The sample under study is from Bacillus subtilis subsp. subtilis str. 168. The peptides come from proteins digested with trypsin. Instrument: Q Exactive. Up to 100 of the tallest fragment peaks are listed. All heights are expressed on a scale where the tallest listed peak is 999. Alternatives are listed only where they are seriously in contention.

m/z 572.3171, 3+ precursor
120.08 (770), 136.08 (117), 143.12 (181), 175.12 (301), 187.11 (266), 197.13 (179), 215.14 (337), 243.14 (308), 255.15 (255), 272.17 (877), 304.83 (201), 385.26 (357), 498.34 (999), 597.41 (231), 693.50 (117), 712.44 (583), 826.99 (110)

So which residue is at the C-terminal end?
Arginine, written R.

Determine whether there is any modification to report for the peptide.
No modifications to list.

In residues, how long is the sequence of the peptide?
Residues: 15.

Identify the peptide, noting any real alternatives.
ELFTLNDGLDVLIPR
Assignment confidence: confident

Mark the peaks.
175.12 = y1 | 272.17 = y2 | 385.26 = y3 | 498.34 = y4 | 597.41 = y5 | 712.44 = y6 | 243.14 = b2 | 255.15 = y2-NH3 | 215.14 = a2 | 120.08 = immonium F

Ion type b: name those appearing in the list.
b2.

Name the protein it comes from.
Gamma-glutamyl phosphate reductase (proA, P39821), residues 188 to 202.